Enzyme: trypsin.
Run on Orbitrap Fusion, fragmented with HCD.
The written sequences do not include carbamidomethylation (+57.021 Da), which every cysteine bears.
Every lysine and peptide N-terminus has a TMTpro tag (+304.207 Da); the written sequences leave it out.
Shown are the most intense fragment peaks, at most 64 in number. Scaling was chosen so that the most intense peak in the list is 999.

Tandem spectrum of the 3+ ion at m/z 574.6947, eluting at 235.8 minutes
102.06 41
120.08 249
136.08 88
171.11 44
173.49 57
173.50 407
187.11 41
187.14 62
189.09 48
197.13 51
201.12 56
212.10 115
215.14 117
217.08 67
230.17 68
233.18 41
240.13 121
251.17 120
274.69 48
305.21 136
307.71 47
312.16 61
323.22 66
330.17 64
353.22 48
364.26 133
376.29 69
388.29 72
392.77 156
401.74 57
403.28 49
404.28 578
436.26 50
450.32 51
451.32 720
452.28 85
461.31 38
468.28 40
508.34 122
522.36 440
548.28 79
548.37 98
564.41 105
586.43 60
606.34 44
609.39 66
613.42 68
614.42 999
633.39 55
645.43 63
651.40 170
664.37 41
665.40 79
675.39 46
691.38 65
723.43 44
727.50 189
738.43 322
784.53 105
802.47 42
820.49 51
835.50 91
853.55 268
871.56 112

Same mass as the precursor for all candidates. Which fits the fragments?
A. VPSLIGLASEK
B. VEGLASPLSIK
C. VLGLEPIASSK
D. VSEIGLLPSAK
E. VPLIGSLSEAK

Choice E (VPLIGSLSEAK).

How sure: high, 99%
Matched peaks:
614.42 b3
451.32 y1
404.28 b1
522.36 y2
738.43 y4
853.55 b6-18
727.50 b4
651.40 y3
305.21 tag ion
871.56 b6
784.53 b5
376.29 a1
217.08 internal SE
330.17 internal LSE
312.16 internal LSE-18
586.43 a3
201.12 internal SL
633.39 y3-18
189.09 internal SE-28
171.11 internal IG
102.06 imm. E
468.28 internal PLIGS